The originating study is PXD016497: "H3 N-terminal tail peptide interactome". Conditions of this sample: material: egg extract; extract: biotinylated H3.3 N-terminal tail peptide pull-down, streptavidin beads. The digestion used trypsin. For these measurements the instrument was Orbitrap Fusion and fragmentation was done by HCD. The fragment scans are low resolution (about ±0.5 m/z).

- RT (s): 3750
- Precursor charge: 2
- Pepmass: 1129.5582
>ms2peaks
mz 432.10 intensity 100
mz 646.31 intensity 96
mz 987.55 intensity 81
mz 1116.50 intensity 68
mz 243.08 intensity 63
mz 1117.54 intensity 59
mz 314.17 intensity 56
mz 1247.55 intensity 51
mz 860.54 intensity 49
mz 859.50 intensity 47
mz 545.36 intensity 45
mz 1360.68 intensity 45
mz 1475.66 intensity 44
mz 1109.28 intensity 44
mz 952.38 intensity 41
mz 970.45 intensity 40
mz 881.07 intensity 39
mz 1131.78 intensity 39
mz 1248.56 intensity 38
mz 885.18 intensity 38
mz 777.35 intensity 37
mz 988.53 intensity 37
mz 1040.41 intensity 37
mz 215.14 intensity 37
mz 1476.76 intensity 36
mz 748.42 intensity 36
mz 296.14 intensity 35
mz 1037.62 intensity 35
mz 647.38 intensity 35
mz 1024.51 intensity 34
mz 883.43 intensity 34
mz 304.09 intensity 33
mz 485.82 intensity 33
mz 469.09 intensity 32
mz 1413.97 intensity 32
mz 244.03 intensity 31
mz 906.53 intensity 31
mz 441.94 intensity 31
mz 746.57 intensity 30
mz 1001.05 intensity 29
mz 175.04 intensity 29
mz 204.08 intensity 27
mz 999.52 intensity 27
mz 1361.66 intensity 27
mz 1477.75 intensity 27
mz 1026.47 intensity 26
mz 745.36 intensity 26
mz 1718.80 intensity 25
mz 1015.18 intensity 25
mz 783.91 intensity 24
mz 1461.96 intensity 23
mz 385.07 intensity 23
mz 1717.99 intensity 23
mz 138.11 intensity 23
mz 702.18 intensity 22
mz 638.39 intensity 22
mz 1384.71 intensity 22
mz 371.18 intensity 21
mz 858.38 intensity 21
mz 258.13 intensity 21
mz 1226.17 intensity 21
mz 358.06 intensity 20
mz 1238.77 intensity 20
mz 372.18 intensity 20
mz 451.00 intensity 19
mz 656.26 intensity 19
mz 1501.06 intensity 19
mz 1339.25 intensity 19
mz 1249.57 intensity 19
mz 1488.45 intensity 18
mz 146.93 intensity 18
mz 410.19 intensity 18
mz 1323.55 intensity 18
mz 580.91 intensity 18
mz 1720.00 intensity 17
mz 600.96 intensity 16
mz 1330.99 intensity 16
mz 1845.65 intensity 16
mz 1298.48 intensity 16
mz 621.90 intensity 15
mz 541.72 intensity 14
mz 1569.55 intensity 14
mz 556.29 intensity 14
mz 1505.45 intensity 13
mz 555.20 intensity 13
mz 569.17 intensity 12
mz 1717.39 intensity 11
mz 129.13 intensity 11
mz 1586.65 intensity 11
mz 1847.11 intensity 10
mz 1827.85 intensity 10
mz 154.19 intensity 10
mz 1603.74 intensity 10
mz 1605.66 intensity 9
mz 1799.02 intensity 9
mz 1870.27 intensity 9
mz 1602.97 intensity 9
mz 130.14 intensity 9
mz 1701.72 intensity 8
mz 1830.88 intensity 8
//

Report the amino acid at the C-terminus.
Arginine, R.

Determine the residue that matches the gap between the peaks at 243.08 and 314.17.
They sit 71.09 apart, and that matches alanine (A) (residue mass 71.04).

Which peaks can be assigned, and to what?
175.04: y1 +R, 304.09: y2 +E, 432.10: y3 +Q, 545.36: y4 +L, 646.31: y5 +T, 745.36: y6 +V, 987.55: y8 +QN, 1116.50: y9 +E, 1247.55: y10 +M, 1360.68: y11 +L, 1475.66: y12 +D, 1603.74: y13 +Q, 243.08: b2 +EL, 314.17: b3 +A, 1827.85: y15-H2O, 296.14: b3-H2O, 638.39: b6-NH3, 215.14: a2, 859.50: y7 or y14^2, 647.38: y5 13C, 988.53: y8 13C, 1117.54: y9 13C, 1248.56: y10 13C, 1361.66: y11 13C, 1476.76: y12 13C

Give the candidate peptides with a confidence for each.
ELAVQNQDLMEQNVTLQER - confident, 99%

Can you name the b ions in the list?
b2 and b3.